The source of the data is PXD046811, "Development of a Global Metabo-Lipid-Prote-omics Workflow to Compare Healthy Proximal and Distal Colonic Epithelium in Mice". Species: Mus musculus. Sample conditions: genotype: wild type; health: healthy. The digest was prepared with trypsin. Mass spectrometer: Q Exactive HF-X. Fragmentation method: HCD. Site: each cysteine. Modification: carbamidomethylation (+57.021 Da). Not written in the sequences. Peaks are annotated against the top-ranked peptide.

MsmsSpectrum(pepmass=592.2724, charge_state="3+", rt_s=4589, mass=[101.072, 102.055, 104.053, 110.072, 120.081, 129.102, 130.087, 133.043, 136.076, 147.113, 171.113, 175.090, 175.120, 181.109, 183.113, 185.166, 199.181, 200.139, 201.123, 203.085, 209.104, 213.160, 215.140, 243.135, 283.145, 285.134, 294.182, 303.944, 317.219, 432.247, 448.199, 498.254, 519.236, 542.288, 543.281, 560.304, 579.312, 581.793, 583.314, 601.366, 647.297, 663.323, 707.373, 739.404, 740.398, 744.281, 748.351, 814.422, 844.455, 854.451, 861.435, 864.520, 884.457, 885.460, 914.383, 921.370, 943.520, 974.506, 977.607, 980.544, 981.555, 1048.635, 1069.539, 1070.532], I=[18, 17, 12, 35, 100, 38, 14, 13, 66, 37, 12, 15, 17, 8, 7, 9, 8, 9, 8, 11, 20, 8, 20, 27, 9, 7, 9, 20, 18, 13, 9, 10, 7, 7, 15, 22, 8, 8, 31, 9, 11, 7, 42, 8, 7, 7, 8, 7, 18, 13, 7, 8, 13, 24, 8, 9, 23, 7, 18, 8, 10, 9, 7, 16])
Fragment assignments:
147.113  y1 +K
317.219  y3 +GL
432.247  y4 +D
560.304  y5 +Q
707.373  y6 +F
854.451  y7 +F
448.199  b3 +YFH
519.236  b4 +A
647.297  b5 +Q
921.370  b7 +CN
129.102  y1-18
130.087  y1-17
543.281  y5-17
283.145  a2
171.113  GL internal
181.109  HA-28 internal
209.104  HA internal
285.134  FH internal
101.072  Imm-Q
110.072  Imm-H
120.081  Imm-F
133.043  Imm-C(cam)
136.076  Imm-Y
Candidate peptides:
1) YFHAQCNFFQDGLK, 99%
Mods: only the fixed ones
Mass error: +1.2 ppm
Share of listed intensity explained: 52%
Cleavages seen: 9 of 13
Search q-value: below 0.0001
From protein: Arf-GAP with SH3 domain, ANK repeat and PH domain-containing protein 2 (Asap2, Q7SIG6)
Taxon: Mus musculus
Order taken from the database: Y1-H3, C6-N7, G12-L13